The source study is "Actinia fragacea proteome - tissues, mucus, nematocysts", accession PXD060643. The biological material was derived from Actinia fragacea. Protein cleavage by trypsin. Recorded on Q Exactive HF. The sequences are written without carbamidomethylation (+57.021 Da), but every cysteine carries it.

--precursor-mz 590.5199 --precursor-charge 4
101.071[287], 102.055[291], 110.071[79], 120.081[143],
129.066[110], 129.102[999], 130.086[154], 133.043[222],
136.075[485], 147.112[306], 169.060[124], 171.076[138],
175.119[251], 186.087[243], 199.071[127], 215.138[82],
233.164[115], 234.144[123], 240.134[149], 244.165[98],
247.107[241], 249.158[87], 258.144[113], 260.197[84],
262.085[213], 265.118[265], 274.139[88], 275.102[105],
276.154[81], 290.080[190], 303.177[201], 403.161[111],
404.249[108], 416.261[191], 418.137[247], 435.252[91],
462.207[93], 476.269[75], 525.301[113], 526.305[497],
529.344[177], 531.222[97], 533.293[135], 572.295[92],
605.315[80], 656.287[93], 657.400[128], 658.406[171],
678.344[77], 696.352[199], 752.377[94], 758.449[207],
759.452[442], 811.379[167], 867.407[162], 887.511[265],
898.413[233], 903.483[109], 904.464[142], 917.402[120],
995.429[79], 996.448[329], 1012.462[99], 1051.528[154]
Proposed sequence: CEQIKEELESTNSDYEKEK
ID confidence: confident, 99%
Alternatives: -
Precursor error: -1.2 ppm
Share of listed intensity explained: 43%
Bonds covered: 12 of 18
Observed mass: 2358.050 Da
Order taken from the database: C1-E2, K5-E7, L8-T11
Peak annotations:
129.10	y1-H2O
136.08	Y immonium
147.11	y1
102.06	E immonium
101.07	Q immonium
418.14	b3
898.41	y7
133.04	a1
262.09	a2
696.35	y5
290.08	b2
811.38	y6
130.09	y1-NH3
533.29	y4
917.40	b7
258.14	y2-H2O
404.25	y3
1012.46	y8
531.22	b4
656.29	y11-H2O^2
276.15	y2
995.43	y8-NH3
678.34	y5-H2O
Another precursor seems to contribute: GQEDFEEISK, charge 2, m/z 591.27; its peaks: b2 186.09, y2 234.14, y4 476.27, y5 605.32, y6 752.38, y7 867.41, y8 996.45